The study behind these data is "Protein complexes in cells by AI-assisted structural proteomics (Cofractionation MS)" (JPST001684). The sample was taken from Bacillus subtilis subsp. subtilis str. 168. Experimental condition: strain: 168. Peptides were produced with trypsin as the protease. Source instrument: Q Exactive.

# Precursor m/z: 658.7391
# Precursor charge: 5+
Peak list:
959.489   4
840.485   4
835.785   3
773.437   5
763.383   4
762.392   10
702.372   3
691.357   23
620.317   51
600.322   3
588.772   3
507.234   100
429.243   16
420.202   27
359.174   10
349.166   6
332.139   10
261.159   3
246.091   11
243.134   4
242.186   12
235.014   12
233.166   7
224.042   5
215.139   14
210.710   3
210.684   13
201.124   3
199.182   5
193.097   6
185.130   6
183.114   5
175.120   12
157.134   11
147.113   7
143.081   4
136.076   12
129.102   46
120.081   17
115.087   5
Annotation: y1 175.12, y2 349.17, y3 420.20, y4 507.23, y5 620.32, y6 691.36, y7 762.39, b2 242.19, b7 840.49, y2-NH3 332.14, internal AA-CO 115.09, internal AA 143.08, internal LA-CO 157.13, internal VT-H2O 183.11, internal LA 185.13, internal VT 201.12, internal TL 215.14, internal EL 243.13, internal AC[+71.0371] 246.09
Top candidate: LKEELNIPVM[+15.9949]HDDQHGTAVVTLAAAISAC[+71.0371]R
Confidence: 0.90